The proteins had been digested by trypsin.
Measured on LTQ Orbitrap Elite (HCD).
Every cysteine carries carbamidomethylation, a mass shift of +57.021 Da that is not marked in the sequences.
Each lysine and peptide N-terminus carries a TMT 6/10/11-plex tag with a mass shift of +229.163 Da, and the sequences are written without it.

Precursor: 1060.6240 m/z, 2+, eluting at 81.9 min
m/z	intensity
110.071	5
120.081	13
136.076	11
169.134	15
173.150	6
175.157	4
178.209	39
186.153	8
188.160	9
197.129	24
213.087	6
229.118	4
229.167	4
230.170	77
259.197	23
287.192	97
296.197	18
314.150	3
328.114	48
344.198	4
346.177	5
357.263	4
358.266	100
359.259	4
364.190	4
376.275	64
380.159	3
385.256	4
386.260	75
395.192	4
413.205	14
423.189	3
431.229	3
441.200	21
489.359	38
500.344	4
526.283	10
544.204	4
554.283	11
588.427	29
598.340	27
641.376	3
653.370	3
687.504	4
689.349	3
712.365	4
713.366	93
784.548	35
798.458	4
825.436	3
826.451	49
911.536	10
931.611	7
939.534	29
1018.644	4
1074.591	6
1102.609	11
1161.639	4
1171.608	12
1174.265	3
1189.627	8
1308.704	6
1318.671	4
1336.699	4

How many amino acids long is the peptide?
A total of 15 residues.

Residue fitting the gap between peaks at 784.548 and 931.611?
Difference 147.063, in line with phenylalanine (F) (residue mass 147.068).

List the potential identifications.
GVPDDLLYSFPVVIK
Confidence: 99%

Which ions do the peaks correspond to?
120.08 [imm(F)]; 136.08 [imm(Y)]; 169.13 [VP-CO internal]; 197.13 [VP internal]; 213.09 [PD internal]; 229.12 [DL internal]; 230.17 [cleaved tag]; 259.20 [a1]; 287.19 [b1]; 296.20 [PVV internal]; 328.11 [PDD internal]; 344.20 [FPV internal]; 346.18 [LYS-H2O internal]; 358.27 [a2]; 364.19 [LYS internal]; 376.28 [y1]; 386.26 [b2]; 431.23 [SFPV internal]; 441.20 [PDDL internal]; 489.36 [y2]; 554.28 [PDDLL internal]; 588.43 [y3]; 598.34 [b4]; 713.37 [b5]; 784.55 [y5]; 798.46 [a6]; 826.45 [b6]; 911.54 [a7]; 931.61 [y6]; 939.53 [b7]; 1018.64 [y7]; 1161.64 [a9]; 1189.63 [b9]; 1308.70 [a10]; 1336.70 [b10]

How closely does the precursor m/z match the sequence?
The calculated m/z comes out at 1060.6240, for an error of 0.0 ppm.